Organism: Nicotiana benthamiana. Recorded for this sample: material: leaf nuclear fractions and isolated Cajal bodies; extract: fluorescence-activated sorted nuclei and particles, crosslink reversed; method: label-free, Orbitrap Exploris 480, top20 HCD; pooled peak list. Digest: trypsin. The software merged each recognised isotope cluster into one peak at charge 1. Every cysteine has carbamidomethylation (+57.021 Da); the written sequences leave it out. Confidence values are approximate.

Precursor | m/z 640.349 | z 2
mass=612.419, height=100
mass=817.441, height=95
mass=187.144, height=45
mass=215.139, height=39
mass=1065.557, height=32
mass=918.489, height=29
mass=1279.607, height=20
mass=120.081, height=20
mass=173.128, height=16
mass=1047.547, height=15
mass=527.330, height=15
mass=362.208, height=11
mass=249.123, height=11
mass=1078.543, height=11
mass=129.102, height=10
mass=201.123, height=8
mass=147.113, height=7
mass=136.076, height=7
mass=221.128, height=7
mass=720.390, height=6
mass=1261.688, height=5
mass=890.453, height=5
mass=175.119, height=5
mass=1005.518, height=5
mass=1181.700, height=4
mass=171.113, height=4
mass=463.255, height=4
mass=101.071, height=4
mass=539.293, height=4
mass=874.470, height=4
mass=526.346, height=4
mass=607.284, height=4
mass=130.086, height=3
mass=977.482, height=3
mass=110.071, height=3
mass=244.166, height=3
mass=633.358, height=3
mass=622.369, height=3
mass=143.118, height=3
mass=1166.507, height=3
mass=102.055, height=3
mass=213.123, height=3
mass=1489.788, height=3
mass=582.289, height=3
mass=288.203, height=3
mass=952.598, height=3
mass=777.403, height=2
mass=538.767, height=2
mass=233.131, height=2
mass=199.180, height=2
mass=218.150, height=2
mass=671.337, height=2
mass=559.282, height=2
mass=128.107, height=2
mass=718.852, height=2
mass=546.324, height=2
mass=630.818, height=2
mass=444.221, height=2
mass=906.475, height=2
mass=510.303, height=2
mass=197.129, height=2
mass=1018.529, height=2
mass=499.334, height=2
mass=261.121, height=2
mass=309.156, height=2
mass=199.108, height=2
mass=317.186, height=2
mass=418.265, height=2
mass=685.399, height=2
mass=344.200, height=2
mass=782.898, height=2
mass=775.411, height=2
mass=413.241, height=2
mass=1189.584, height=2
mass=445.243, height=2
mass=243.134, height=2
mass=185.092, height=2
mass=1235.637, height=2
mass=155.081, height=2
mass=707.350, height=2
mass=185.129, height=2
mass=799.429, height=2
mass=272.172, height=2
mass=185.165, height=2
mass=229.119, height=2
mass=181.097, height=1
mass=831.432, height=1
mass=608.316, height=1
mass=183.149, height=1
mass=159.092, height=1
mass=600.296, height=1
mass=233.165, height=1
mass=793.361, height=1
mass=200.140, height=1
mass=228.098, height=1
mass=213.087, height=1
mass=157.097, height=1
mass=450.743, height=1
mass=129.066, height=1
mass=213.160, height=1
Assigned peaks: 101.071 [int. GA-CO], 120.081 [imm(F)], 129.066 [int. GA], 129.102 [y1-H2O], 130.086 [y1-NH3], 147.113 [y1], 157.097 [int. PS-CO], 171.113 [int. TP-CO], 181.097 [int. TP-H2O], 185.092 [int. PS], 185.129 [int. LA], 187.144 [a2], 197.129 [b2-H2O], 199.108 [int. TP], 200.140 [y2-H2O], 201.123 [y2-NH3], 215.139 [b2], 218.150 [y2], 221.128 [int. FT-CO], 249.123 [int. FT], 344.200 [b3-H2O], 362.208 [b3], 418.265 [y4], 445.243 [b4-H2O], 450.743 [y10-H2O 2+], 463.255 [b4], 546.324 [y6], 633.358 [y7], 720.390 [y8], 799.429 [y9-H2O], 817.441 [y9], 918.489 [y10], 1047.547 [y11-H2O], 1065.557 [y11]
Proposed peptide: TLFTPSSGASLAK, confident
Formula: C57H94N14O19
Theoretical neutral mass: 1278.6820 Da
Intensity explained: 55%
Cleavages seen: 9 of 12
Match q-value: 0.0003
Observed mass: 1278.683 Da